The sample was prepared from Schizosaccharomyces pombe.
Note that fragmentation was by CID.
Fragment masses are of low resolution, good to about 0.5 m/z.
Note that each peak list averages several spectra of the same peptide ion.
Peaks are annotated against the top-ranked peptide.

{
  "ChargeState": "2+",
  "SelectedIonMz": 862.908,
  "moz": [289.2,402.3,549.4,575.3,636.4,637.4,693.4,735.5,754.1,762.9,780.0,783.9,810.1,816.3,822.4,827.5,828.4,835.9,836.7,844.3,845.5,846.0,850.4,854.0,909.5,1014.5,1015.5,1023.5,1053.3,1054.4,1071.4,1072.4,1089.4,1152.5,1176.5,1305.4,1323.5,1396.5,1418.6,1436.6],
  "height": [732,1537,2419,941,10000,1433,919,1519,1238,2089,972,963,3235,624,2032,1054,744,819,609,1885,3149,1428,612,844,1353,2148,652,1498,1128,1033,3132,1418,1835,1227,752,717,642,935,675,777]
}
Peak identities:
* 289.2 = y2
* 402.3 = y3
* 549.4 = y4
* 636.4 = y5
* 735.5 = y6
* 822.4 = y7
* 909.5 = y8
* 1023.5 = y9
* 1152.5 = y10
* 1396.5 = y12
* 762.9 = y13 2+
* 816.3 = b7
* 1089.4 = b10
* 1176.5 = b11
* 1323.5 = b12
* 1436.6 = b13
* 754.1 = y13-H2O 2+
* 1071.4 = b10-H2O
* 1305.4 = b12-H2O
* 1418.6 = b13-H2O
* 854.0 = prec-H2O 2+
* 637.4 = y5 13C
* 1072.4 = b10-H2O 13C
Call: SIQDEENSSVSFLNR (very strong)
Theoretical neutral mass: 1723.8013 Da
Organism: Schizosaccharomyces pombe